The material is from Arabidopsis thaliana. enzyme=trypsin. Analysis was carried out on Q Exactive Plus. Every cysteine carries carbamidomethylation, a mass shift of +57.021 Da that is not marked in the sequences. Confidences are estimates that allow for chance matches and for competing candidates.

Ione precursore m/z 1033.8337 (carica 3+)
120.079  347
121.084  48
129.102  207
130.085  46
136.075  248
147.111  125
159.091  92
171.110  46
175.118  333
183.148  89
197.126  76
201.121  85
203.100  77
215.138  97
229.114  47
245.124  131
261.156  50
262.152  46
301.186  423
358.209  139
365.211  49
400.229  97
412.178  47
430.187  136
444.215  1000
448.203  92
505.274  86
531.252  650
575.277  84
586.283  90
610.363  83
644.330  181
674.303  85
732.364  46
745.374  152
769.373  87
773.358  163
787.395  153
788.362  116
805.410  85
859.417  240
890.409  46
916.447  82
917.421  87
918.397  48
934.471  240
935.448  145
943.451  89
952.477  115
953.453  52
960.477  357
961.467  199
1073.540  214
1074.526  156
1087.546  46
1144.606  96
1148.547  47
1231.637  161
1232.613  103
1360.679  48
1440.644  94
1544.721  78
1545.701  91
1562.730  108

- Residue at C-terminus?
  Arginine (R).

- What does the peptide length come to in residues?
  It has 30 residues.

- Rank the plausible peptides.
  TTSGTPFLFPTTGTGAW(ox)ESALTNTLSPGDR
Confidence in the match: 85%
Also possible: something unlisted, probability 15%

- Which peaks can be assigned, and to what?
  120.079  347 immonium F
121.084  48 immonium F M+1
129.102  207 ?
130.085  46 ?
136.075  248 ?
147.111  125 ?
159.091  92 immonium W
171.110  46 ?
175.118  333 y1
183.148  89 ?
197.126  76 ?
201.121  85 int. LS
203.100  77 b2
215.138  97 int. LT
229.114  47 ?
245.124  131 ?
261.156  50 ?
262.152  46 ?
301.186  423 ?
358.209  139 int. PFL
365.211  49 ?
400.229  97 ?
412.178  47 ?
430.187  136 b5-H2O
444.215  1000 y4
448.203  92 b5
505.274  86 ?
531.252  650 y5
575.277  84 ?
586.283  90 ?
610.363  83 ?
644.330  181 y6
674.303  85 b7-H2O
732.364  46 ?
745.374  152 y7
769.373  87 ?
773.358  163 y14-NH3²⁺
787.395  153 b8-H2O
788.362  116 ?
805.410  85 b8
859.417  240 y8
890.409  46 ?
916.447  82 ?
917.421  87 ?
918.397  48 ?
934.471  240 b9-H2O
935.448  145 ?
943.451  89 y9-NH3
952.477  115 b9
953.453  52 ?
960.477  357 y9
961.467  199 ?
1073.540  214 y10
1074.526  156 y21²⁺
1087.546  46 ?
1144.606  96 y11
1148.547  47 ?
1231.637  161 y12
1232.613  103 ?
1360.679  48 y13
1440.644  94 ?
1544.721  78 y14-H2O
1545.701  91 y14-NH3
1562.730  108 y14

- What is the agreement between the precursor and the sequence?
  Referenced to the computed m/z of 1033.8350, the error is -1.3 ppm.